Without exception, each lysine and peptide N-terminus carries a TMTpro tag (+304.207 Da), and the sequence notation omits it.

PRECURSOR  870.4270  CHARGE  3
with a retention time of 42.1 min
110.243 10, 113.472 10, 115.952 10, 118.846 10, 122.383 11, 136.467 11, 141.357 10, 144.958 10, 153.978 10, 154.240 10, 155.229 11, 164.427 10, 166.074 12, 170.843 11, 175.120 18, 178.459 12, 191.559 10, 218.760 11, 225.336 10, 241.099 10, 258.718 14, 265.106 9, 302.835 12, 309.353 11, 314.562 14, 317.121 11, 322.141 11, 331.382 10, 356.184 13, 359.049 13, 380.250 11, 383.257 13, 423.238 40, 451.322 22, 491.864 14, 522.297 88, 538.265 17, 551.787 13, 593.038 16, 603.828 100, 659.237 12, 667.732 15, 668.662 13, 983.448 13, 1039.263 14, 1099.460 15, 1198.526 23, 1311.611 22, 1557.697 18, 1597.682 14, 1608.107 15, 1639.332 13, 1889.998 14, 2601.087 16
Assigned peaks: 175.120 (y1 +R), 423.238 (y3 +FT), 538.265 (y4 +D), 1099.460 (y9), 1198.526 (y10 +V), 1311.611 (y11 +I)
What it could be:
1) NNIDQM[+15.9949]VYIVTEDTDDFTR [90%]
Modifications: oxidation on M6
Calculated mass: 2608.2288 Da
Precursor error: +11.6 ppm
Cleavages seen: 6 of 18
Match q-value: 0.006
Organism: Mus musculus
Measured neutral mass: 2608.259 Da
Residues the ladder does not order: N1-Y8, T11-D15, F17-T18

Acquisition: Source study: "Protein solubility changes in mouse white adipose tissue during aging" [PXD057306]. The sample comes from Mus musculus. Tissue fractions run on short SDS gels, in-gel trypsin digestion, 18-plex TMT labeling, pooling, basic pH reverse phase fractionation; nano C18 90 min gradient, Q Exactive HF data-dependent HCD MS/MS. The proteins had been digested by trypsin. For these measurements the instrument was Q Exactive HF and fragmentation was done by HCD.